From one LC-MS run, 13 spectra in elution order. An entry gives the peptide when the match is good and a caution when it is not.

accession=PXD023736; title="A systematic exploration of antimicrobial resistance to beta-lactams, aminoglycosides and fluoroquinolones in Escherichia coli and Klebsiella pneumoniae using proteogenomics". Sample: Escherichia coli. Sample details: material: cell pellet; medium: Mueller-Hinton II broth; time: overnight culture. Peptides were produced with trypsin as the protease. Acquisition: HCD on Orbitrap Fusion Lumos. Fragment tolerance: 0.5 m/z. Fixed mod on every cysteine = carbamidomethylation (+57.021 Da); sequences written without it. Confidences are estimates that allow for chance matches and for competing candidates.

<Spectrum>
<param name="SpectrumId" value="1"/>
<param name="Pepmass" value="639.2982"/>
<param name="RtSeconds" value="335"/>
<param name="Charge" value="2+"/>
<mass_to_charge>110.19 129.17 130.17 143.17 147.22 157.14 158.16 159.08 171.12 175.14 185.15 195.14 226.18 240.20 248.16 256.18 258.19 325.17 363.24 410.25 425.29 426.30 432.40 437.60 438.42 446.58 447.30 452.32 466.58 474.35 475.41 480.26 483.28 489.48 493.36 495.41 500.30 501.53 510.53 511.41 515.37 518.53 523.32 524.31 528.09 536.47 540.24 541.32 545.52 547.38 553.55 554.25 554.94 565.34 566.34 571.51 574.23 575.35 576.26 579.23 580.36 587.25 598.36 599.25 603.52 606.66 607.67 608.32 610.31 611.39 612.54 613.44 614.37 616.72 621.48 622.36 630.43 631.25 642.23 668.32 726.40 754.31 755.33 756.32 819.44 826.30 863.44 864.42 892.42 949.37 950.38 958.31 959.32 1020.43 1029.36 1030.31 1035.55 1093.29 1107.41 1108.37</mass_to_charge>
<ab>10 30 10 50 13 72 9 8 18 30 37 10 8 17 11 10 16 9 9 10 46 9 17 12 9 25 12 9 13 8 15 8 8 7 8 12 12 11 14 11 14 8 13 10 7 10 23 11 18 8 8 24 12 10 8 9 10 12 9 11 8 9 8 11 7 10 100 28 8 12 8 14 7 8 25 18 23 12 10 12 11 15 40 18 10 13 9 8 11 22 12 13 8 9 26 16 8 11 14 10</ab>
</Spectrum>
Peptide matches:
1) GISAGHSQN(+0.98)SYR, probability 95%
PTMs: deamidation on N9; Bond coverage: 9 of 11
Fragment matches:
175.14,y1
425.29,y3
540.24,y4
668.32,y5
755.33,y6
892.42,y7
949.37,y8
475.41,y8^2
1020.43,y9
1107.41,y10
554.25,y10^2
171.12,b2
258.19,b3
610.31,b7
157.14,y1-H2O
240.20,b3-H2O
143.17,a2
630.43,prec-H2O^2
110.19,immonium H
426.30,y3 isotope
756.32,y6 isotope
950.38,y8 isotope
1108.37,y10 isotope

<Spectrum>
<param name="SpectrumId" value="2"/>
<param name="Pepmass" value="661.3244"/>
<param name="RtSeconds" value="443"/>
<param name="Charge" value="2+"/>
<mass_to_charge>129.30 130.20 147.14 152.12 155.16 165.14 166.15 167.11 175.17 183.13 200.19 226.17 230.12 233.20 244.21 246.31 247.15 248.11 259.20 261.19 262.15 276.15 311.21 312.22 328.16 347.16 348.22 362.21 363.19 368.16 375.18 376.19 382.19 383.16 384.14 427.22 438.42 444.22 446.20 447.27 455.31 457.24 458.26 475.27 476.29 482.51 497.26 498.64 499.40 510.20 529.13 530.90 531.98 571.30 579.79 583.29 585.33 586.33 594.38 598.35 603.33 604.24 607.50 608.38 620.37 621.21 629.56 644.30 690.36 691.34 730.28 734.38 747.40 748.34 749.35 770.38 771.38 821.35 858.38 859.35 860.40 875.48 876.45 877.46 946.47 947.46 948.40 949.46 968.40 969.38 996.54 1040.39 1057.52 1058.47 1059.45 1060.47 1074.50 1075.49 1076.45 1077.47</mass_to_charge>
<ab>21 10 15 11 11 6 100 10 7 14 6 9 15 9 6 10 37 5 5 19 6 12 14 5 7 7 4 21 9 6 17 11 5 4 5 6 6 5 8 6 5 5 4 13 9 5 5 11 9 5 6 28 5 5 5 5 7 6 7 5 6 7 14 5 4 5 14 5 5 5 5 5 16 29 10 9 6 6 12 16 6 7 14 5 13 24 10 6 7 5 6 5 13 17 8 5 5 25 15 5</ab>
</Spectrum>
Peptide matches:
1) VM(+15.99)QAQGSQ(+0.98)LTNK, probability 35%
2) VM(+15.99)QAQ(+0.98)GSQLTNK, probability 30%
3) VM(+15.99)QAQGSQLTN(+0.98)K, probability 10%
4) VM(+15.99)Q(+0.98)AQGSQLTNK, probability 5%
The site of the modification is ambiguous.
Fragment matches (first sequence):
147.14,y1
261.19,y2
362.21,y3
475.27,y4
604.24,y5
691.34,y6
748.34,y7
876.45,y8
947.46,y9
1075.49,y10
247.15,b2
375.18,b3
446.20,b4
244.21,y2-NH3
457.24,y4-H2O
1057.52,y10-H2O
1058.47,y10-NH3
347.16,a3
690.36,a7
749.35,y7 isotope
877.46,y8 isotope
948.40,y9 isotope
1059.45,y10-NH3 isotope
1076.45,y10 isotope

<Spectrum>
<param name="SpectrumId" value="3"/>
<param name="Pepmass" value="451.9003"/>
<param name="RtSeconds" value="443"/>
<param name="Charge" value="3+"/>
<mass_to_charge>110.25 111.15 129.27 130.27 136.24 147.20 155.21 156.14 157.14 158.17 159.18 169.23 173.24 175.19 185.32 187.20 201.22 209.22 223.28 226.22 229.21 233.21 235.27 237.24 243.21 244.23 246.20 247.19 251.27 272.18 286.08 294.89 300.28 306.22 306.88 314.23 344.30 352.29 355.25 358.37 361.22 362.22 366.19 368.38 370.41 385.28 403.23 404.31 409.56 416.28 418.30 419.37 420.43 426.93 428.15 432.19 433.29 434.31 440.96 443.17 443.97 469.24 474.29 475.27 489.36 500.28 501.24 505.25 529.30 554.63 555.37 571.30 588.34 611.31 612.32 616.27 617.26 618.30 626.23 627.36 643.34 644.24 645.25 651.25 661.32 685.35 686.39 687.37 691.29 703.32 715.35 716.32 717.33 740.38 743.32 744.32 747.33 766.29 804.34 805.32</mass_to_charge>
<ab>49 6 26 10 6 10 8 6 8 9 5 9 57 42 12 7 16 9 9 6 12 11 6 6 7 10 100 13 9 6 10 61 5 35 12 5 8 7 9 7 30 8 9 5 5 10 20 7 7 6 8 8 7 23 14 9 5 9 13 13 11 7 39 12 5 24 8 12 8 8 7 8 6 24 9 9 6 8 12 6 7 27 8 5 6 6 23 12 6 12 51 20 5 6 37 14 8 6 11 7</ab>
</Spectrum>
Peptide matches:
1) VERN(+0.98)GSVHIDAR, probability 98%
PTMs: deamidation on N4; Bond coverage: 8 of 11
Fragment matches:
175.19,y1
246.20,y2
361.22,y3
474.29,y4
611.31,y5
306.22,y5^2
385.28,b3
500.28,b4
644.24,b6
743.32,b7
440.96,b8^2
157.14,y1-H2O
201.22,a2
110.25,immonium H
362.22,y3 isotope
475.27,y4 isotope
501.24,b4 isotope
612.32,y5 isotope
645.25,b6 isotope
744.32,b7 isotope

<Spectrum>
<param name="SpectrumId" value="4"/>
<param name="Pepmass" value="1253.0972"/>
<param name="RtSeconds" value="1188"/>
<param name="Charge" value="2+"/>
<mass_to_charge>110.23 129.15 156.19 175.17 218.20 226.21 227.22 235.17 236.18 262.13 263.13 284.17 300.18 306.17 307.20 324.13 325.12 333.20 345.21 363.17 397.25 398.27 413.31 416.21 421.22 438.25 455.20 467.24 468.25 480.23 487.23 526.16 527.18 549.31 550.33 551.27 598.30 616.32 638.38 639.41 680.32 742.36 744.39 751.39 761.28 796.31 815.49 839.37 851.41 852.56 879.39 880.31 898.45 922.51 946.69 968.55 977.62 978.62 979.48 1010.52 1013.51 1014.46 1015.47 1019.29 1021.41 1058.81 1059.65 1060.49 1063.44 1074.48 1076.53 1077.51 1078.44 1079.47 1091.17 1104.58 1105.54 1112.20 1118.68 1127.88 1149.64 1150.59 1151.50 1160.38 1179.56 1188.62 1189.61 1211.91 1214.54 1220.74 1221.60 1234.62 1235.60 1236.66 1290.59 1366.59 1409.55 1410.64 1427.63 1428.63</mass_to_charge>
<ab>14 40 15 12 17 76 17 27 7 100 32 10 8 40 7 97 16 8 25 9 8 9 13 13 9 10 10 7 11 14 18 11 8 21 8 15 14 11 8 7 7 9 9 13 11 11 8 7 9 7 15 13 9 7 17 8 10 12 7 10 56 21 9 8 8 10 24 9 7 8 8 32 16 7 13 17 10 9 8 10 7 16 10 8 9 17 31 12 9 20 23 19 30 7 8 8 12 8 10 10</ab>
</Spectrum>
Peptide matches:
1) ADHPKPDSLISEHPTAQEAM(+15.99)DAK via the M+1 peak, probability 99%
PTMs: oxidation on M20; Bond coverage: 13 of 22
Fragment matches:
218.20,y2
333.20,y3
480.23,y4
551.27,y5
680.32,y6
879.39,y8
1077.51,y10
1214.54,y11
978.62,y18^2
1091.17,y20^2
324.13,b3
421.22,b4
549.31,b5
761.28,b7
1074.48,b10
1290.59,b12
1427.63,b13
129.15,y1-H2O
306.17,b3-H2O
744.39,b7-NH3
110.23,immonium H
550.33,b5 isotope
1078.44,y10 isotope
1428.63,b13 isotope

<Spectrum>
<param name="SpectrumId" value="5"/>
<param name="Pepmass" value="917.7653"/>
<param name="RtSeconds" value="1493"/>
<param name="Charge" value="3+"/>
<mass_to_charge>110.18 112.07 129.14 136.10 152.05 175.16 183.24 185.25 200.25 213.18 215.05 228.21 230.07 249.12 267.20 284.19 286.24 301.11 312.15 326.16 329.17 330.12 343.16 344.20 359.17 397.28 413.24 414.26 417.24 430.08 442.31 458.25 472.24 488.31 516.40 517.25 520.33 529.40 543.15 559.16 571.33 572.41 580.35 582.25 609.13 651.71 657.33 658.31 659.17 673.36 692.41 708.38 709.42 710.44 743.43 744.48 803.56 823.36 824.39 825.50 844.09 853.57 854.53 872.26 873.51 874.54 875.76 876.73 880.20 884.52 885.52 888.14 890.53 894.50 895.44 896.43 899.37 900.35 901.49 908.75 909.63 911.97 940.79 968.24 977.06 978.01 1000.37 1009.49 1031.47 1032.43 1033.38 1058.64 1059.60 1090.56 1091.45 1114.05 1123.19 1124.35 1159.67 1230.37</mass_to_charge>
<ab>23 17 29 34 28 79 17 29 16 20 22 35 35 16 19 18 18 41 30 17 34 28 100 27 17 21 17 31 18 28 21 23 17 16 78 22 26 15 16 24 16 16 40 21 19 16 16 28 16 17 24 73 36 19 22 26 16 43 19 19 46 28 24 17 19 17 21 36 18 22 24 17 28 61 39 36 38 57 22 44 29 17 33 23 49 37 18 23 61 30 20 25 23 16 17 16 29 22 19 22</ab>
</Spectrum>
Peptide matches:
1) LNDVEYHESIDEM(+15.99)KHADKYIER via the M+1 peak, probability 99%
PTMs: oxidation on M13; Bond coverage: 15 of 21
Fragment matches:
175.16,y1
417.24,y3
580.35,y4
708.38,y5
823.36,y6
894.50,y7
1031.47,y8
516.40,y8^2
1159.67,y9
940.79,y15^2
1090.56,y17^2
228.21,b2
343.16,b3
442.31,b4
571.33,b5
1000.37,b8
658.31,b11^2
326.16,b3-NH3
110.18,immonium H
136.10,immonium Y
709.42,y5 isotope
824.39,y6 isotope
895.44,y7 isotope
1032.43,y8 isotope

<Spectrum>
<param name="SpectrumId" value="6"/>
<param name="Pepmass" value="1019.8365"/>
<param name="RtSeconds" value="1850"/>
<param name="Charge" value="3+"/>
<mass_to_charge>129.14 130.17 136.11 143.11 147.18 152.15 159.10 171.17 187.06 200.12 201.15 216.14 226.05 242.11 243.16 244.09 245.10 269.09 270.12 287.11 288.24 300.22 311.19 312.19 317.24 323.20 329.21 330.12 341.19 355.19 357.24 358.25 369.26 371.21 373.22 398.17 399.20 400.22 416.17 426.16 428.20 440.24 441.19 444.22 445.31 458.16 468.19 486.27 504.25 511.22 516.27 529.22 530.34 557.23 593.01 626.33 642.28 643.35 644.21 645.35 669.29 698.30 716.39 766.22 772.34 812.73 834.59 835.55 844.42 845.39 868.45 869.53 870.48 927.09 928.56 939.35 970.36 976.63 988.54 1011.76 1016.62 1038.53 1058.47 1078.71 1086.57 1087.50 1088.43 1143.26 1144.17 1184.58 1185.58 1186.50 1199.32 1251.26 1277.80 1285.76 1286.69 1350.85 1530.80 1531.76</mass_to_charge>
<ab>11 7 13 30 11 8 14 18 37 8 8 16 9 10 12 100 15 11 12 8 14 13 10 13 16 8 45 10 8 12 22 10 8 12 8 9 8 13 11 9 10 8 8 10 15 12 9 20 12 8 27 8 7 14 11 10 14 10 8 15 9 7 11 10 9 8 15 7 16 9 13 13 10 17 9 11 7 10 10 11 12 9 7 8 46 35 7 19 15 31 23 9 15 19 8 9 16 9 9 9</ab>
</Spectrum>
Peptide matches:
1) DAGIEASQIGYVNAHGTSTPAGDKAEAQAVK via the M+1 peak, probability 75%
2) DAGIEASQIGYVN(+0.98)AHGTSTPAGDKAEAQAVK, probability 5%
A deamidated peptide is hard to tell from a heavier isotope of the unmodified one.
Fragment matches (first sequence):
147.18,y1
317.24,y3
445.31,y4
516.27,y5
645.35,y6
323.20,y6^2
716.39,y7
844.42,y8
1016.62,y10
1184.58,y12
593.01,y12^2
1285.76,y13
1530.80,y16
766.22,y16^2
511.22,y16^3
834.59,y17^2
927.09,y19^2
1058.47,y21^2
1086.57,y22^2
1143.26,y23^2
1350.85,y27^2
187.06,b2
244.09,b3
357.24,b4
486.27,b5
557.23,b6
772.34,b8
129.14,y1-H2O
300.22,y3-NH3
428.20,y4-NH3
698.30,y7-H2O
226.05,b3-H2O
468.19,b5-H2O
868.45,b9-NH3
216.14,a3
329.21,a4
529.22,a6
159.10,a2 or y3^2
976.63,y20^2 or b20-H2O^2
136.11,immonium Y
845.39,y8 isotope
1185.58,y12 isotope
1531.76,y16 isotope

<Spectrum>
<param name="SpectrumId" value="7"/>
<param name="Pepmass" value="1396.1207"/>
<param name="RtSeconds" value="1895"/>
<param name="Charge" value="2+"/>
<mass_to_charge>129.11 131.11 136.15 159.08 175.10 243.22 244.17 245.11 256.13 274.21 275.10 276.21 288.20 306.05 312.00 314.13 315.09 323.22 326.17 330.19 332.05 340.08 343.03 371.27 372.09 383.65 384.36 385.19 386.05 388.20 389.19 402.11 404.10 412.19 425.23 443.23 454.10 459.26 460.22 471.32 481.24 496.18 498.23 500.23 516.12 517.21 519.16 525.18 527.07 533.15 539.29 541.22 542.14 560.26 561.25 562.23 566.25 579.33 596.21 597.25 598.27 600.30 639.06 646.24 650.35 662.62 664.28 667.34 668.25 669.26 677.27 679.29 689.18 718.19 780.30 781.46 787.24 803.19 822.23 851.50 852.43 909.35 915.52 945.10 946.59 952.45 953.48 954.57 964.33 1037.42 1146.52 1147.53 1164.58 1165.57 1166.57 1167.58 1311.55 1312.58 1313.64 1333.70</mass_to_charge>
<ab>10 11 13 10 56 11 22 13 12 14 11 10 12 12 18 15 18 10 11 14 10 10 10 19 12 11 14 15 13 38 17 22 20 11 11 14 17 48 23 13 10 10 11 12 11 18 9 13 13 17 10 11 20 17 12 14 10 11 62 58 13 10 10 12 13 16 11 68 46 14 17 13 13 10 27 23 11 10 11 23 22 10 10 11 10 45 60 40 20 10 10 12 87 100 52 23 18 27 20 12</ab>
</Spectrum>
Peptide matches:
1) SAQDSAENCPSGM(+15.99)QFPDTAIAHANVR via the M+1 peak, probability 90%
2) SAQDSAEN(+0.98)CPSGM(+15.99)QFPDTAIAHANVR, probability 10%
A deamidated peptide is hard to tell from a heavier isotope of the unmodified one.
PTMs: oxidation on M13; Bond coverage: 16 of 25
Fragment matches (first sequence):
175.10,y1
274.21,y2
388.20,y3
459.26,y4
596.21,y5
667.34,y6
780.30,y7
851.50,y8
952.45,y9
1164.58,y11
1311.55,y12
159.08,b2
402.11,b4
560.26,b6
689.18,b7
803.19,b8
256.13,y2-H2O
650.35,y6-NH3
385.19,b4-NH3
542.14,b6-H2O
131.11,a2
1147.53,y11-NH3 or b11

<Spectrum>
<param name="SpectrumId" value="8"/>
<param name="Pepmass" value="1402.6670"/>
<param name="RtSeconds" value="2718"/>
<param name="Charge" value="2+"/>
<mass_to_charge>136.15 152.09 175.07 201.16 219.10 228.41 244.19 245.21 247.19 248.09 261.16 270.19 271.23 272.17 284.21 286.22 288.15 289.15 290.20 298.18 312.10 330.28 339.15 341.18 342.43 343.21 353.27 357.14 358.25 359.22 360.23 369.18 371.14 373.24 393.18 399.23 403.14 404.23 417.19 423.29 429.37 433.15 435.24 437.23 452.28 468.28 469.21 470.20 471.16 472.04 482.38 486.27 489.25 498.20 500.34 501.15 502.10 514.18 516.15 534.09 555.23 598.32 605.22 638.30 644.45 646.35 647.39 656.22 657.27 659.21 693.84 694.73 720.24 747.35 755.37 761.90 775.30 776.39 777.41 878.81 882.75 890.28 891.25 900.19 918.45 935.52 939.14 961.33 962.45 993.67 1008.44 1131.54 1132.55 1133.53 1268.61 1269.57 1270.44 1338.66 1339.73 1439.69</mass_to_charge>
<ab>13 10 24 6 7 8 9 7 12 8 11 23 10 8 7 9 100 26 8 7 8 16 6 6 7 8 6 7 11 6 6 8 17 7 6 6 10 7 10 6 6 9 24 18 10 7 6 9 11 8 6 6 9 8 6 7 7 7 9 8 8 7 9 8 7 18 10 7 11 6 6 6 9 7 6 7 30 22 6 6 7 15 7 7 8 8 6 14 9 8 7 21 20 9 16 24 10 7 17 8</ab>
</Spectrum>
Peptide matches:
1) SSIM(+15.99)VGEVDATTASGIHGLADENEDIR via the M+1 peak, probability 95%
PTMs: oxidation on M4; Bond coverage: 11 of 26
Fragment matches:
403.14,y3
646.35,y5
775.30,y6
890.28,y7
961.33,y8
1131.54,y10
1268.61,y11
935.52,y18^2
435.24,b4
534.09,b5
720.24,b7
514.18,y4-H2O
417.19,b4-H2O
516.15,b5-H2O
175.07,b2 or y1
270.19,y2-H2O or b3-H2O
288.15,y2 or b3
647.39,y5 isotope
891.25,y7 isotope
962.45,y8 isotope

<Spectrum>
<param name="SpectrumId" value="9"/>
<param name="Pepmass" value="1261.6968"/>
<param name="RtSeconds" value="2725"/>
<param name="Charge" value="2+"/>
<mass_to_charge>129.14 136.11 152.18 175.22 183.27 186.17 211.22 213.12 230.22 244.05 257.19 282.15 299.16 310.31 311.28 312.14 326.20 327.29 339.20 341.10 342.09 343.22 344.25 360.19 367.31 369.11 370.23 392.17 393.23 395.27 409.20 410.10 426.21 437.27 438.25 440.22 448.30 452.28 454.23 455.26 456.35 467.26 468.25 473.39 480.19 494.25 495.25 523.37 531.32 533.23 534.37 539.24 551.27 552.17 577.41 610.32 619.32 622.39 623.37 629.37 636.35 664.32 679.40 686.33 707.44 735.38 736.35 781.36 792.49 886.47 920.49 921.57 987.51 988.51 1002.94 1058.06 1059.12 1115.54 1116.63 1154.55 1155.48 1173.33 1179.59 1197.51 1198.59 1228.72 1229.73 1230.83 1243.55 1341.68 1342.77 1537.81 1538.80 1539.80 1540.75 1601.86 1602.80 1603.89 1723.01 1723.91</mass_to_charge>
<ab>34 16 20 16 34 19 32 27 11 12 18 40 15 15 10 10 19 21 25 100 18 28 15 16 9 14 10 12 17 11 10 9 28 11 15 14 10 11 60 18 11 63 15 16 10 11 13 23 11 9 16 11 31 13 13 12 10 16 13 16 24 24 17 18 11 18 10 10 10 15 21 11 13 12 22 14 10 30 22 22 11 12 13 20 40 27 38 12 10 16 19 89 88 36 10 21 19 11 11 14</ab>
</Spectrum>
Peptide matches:
1) LPDQPLAGKPVLIQTSSM(+15.99)GVIGGAR via the M+1 peak, probability 99%
PTMs: oxidation on M18; Bond coverage: 15 of 24
Fragment matches:
175.22,y1
360.19,y4
473.39,y5
629.37,y7
1179.59,y12
1601.86,y16
211.22,b2
326.20,b3
454.23,b4
551.27,b5
664.32,b6
735.38,b7
792.49,b8
920.49,b9
1116.63,b11
1229.73,b12
1342.77,b13
343.22,y4-NH3
437.27,b4-NH3
533.23,b5-H2O
183.27,a2
426.21,a4
523.37,a5
636.35,a6
707.44,a7
552.17,b5 isotope
736.35,b7 isotope
921.57,b9 isotope
1230.83,b12 isotope
1602.80,y16 isotope

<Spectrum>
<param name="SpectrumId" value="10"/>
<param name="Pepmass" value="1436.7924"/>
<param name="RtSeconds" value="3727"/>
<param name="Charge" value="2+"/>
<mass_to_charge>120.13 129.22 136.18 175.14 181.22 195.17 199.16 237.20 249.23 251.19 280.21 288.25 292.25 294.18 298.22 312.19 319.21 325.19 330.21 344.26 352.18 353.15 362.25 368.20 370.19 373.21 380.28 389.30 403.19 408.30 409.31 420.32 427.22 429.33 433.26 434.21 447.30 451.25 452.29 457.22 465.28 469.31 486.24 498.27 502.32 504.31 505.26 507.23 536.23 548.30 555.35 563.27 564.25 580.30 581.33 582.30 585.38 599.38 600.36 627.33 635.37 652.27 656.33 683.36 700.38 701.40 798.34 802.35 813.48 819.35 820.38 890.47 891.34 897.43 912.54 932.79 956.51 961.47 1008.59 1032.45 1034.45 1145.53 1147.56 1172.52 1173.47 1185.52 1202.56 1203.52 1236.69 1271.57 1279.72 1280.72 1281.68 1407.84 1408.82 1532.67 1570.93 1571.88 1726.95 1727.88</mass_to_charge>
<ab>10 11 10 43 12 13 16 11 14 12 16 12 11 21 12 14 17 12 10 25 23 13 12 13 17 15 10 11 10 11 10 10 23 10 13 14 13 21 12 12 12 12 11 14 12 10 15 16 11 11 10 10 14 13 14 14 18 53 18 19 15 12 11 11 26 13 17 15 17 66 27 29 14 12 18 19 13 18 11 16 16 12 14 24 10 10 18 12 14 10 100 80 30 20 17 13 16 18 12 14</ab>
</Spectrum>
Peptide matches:
1) FTIAASFGNVHGVYKPGNVVLTPTILR via the M+1 peak, probability 50%
2) FTIAASFGNVHGVYKPGN(+0.98)VVLTPTILR, probability 25%
A deamidated peptide is hard to tell from a heavier isotope of the unmodified one.
Fragment matches (first sequence):
175.14,y1
288.25,y2
502.32,y4
599.38,y5
700.38,y6
813.48,y7
912.54,y8
1279.72,y12
1407.84,y13
1570.93,y14
1726.95,y16
249.23,b2
362.25,b3
433.26,b4
504.31,b5
1008.59,b10
1145.53,b11
1202.56,b12
581.33,y5-H2O
582.30,y5-NH3
683.36,y6-NH3
344.26,b3-H2O
486.24,b5-H2O
1185.52,b12-NH3
563.27,a6
136.18,immonium Y
600.36,y5 isotope
701.40,y6 isotope
1203.52,b12 isotope
1280.72,y12 isotope
1408.82,y13 isotope
1571.88,y14 isotope
1727.88,y16 isotope

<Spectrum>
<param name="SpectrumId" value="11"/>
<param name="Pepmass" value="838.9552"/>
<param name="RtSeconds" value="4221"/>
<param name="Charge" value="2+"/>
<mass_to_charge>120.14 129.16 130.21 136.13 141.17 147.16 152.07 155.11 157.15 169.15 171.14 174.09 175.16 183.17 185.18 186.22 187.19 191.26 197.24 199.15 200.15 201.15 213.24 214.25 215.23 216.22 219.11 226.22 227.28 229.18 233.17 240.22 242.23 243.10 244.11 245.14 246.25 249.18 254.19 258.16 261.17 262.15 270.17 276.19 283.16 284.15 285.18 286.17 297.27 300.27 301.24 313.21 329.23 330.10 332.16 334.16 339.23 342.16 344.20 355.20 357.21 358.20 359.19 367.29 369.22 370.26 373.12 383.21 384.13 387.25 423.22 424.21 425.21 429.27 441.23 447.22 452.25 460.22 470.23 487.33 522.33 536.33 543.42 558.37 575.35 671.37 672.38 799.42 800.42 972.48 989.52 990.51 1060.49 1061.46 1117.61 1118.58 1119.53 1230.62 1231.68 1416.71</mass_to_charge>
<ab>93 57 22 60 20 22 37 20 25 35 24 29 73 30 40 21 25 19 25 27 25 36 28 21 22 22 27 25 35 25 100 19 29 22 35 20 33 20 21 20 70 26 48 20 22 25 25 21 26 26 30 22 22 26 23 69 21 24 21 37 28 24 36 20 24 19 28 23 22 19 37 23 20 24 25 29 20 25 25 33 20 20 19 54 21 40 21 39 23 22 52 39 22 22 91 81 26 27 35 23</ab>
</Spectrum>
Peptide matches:
1) IFADLGAW(+3.99)QIAQLAR, probability 90%
PTMs: oxidation to kynurenine on W8; Bond coverage: 13 of 14
Fragment matches:
175.16,y1
246.25,y2
359.19,y3
487.33,y4
558.37,y5
671.37,y6
799.42,y7
989.52,y8
1060.49,y9
1117.61,y10
1230.62,y11
1416.71,y13
261.17,b2
332.16,b3
447.22,b4
157.15,y1-H2O
342.16,y3-NH3
470.23,y4-NH3
972.48,y8-NH3
429.27,b4-H2O
233.17,a2
120.14,immonium F
672.38,y6 isotope
800.42,y7 isotope
990.51,y8 isotope
1118.58,y10 isotope

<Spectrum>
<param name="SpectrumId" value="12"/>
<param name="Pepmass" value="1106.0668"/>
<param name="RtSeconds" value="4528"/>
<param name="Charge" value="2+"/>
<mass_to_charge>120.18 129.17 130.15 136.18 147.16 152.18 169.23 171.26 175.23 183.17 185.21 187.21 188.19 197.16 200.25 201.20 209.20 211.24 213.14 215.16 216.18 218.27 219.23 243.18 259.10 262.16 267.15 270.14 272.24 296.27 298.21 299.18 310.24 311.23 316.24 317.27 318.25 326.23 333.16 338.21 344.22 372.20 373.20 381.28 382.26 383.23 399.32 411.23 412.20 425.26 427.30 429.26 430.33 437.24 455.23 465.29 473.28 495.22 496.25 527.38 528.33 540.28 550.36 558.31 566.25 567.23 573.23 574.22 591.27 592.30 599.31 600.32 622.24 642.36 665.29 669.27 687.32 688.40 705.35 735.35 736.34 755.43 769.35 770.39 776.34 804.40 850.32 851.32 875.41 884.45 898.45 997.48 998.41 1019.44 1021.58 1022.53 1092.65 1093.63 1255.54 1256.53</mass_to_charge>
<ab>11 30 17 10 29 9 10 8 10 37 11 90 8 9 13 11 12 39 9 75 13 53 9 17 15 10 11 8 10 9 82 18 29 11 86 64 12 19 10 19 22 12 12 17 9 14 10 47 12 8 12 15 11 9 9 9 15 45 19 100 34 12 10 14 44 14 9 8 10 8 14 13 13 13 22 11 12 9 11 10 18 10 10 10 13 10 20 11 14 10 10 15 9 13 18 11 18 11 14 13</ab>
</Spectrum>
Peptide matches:
1) DVTIEEFNAVAHELDPIVAK via the M+1 peak, probability 80%
2) DVTIEEFN(+0.98)AVAHELDPIVAK, probability 5%
A deamidated peptide is hard to tell from a heavier isotope of the unmodified one.
Fragment matches (first sequence):
147.16,y1
218.27,y2
317.27,y3
430.33,y4
527.38,y5
642.36,y6
755.43,y7
884.45,y8
1021.58,y9
1092.65,y10
215.16,b2
316.24,b3
429.26,b4
558.31,b5
687.32,b6
1019.44,b9
129.17,y1-H2O
197.16,b2-H2O
298.21,b3-H2O
411.23,b4-H2O
540.28,b5-H2O
669.27,b6-H2O
187.21,a2
120.18,immonium F
412.20,b4-H2O isotope
528.33,y5 isotope
1022.53,y9 isotope
1093.63,y10 isotope

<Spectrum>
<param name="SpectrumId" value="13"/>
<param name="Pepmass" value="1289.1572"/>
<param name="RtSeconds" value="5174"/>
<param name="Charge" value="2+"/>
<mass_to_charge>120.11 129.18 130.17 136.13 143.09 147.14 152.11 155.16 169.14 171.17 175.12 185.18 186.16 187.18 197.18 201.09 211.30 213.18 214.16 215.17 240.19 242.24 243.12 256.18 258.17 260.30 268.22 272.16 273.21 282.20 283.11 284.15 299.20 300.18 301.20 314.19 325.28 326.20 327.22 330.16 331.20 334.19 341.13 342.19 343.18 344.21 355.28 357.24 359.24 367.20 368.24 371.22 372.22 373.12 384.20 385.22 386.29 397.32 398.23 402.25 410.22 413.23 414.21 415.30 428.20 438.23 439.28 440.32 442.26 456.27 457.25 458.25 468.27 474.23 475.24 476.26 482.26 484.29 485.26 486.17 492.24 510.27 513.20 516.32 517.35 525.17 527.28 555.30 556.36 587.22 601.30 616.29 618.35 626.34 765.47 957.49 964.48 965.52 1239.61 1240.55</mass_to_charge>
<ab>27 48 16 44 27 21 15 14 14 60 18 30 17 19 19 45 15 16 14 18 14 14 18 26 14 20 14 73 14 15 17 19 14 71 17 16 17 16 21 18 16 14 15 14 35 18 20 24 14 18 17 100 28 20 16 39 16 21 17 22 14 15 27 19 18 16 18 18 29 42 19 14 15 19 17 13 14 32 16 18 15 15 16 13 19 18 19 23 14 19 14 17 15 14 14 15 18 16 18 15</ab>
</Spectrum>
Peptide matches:
1) VAEAIAASFGSFADFKAQFTDAAIK via the M+1 peak, probability 95%
PTMs: none; Bond coverage: 15 of 24
Fragment matches:
147.14,y1
260.30,y2
331.20,y3
402.25,y4
517.35,y5
618.35,y6
765.47,y7
964.48,y9
1239.61,y11
171.17,b2
300.18,b3
371.22,b4
484.29,b5
555.30,b6
626.34,b7
129.18,y1-H2O
242.24,y2-H2O
314.19,y3-NH3
385.22,y4-NH3
601.30,y6-NH3
282.20,b3-H2O
143.09,a2
272.16,a3
343.18,a4
456.27,a5
120.11,immonium F
372.22,b4 isotope
1240.55,y11 isotope